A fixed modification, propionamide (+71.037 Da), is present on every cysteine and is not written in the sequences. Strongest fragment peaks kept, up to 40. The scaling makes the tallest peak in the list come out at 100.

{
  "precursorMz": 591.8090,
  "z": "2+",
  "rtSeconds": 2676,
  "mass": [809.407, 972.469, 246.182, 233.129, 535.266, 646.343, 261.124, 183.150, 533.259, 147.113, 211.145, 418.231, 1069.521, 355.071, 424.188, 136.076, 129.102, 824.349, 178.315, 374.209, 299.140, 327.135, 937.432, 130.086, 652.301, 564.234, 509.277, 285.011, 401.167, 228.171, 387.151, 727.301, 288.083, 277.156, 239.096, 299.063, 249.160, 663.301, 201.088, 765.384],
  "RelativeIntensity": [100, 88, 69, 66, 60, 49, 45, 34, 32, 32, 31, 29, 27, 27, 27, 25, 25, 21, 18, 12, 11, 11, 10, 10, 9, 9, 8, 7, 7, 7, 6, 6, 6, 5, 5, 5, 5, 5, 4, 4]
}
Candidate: LPYYIDGDVK
Reliability: 99%
Other possibilities: n/a
PTMs: none
Molecular formula: C56H83N11O17
Calculated mass: 1181.5968 Da
Precursor mass error: +5.6 ppm
Backbone bonds with an ion: 8 of 9
Stretches of unproven order: G7-D8
Annotation:
mz,ion
129.102,y1-18
130.086,y1-17
136.076,immonium Y
147.113,y1
183.150,a2
211.145,b2
228.171,y2-18
233.129,PY-28 internal
246.182,y2
249.160,YI-28 internal
261.124,PY internal
277.156,YI internal
288.083,DGD internal
299.140,YY-28 internal
327.135,YY internal
374.209,b3
387.151,DGDV internal
401.167,IDGD internal
418.231,y4
424.188,PYY internal
533.259,y5
535.266,y9^2+
646.343,y6
652.301,PYYID internal
765.384,b6
809.407,y7
937.432,b8
972.469,y8
1069.521,y9

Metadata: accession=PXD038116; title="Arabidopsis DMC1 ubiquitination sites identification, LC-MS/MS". Proteins were cut into peptides with trypsin. Instrument for these spectra: Orbitrap Fusion Lumos.